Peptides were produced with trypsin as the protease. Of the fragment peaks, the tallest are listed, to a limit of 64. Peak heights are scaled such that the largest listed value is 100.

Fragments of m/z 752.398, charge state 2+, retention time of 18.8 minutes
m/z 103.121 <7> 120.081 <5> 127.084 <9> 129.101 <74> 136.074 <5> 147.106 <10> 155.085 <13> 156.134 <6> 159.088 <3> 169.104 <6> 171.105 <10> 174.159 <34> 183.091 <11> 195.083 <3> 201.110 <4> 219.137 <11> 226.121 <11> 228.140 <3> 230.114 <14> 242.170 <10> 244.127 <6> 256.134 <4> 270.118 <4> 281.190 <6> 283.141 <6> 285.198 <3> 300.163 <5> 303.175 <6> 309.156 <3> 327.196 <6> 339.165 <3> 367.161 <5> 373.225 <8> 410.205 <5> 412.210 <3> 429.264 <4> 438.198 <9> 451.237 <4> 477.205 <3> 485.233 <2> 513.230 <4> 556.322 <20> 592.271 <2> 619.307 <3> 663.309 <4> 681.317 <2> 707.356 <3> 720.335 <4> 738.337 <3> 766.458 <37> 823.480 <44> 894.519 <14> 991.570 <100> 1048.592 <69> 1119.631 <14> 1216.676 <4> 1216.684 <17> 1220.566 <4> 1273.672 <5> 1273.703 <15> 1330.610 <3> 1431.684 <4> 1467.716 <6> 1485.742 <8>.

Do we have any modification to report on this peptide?
No modification to report.

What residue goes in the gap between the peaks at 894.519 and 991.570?
The residue mass of proline (P) is 97.053, which matches the gap of 97.051.

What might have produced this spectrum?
{"ETGPAGPAGPIGPVGAR": 0.99}

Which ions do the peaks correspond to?
303.18 is y3 | 556.32 is y6 | 766.46 is y8 | 823.48 is y9 | 894.52 is y10 | 991.57 is y11 | 1048.59 is y12 | 1119.63 is y13 | 1216.68 is y14 | 1273.70 is y15 | 513.23 is b6 | 681.32 is b8 | 738.34 is b9 | 367.16 is b4-H2O | 438.20 is b5-H2O | 592.27 is b7-H2O | 663.31 is b8-H2O | 720.34 is b9-H2O | 485.23 is a6 | 226.12 is int(GPA) | 283.14 is int(GPAG)

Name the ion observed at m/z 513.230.
The m/z 513.230 peak is b6, meaning the first 6 residues (ETGPAG), charge 1+.

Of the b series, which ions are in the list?
b6, b8 and b9.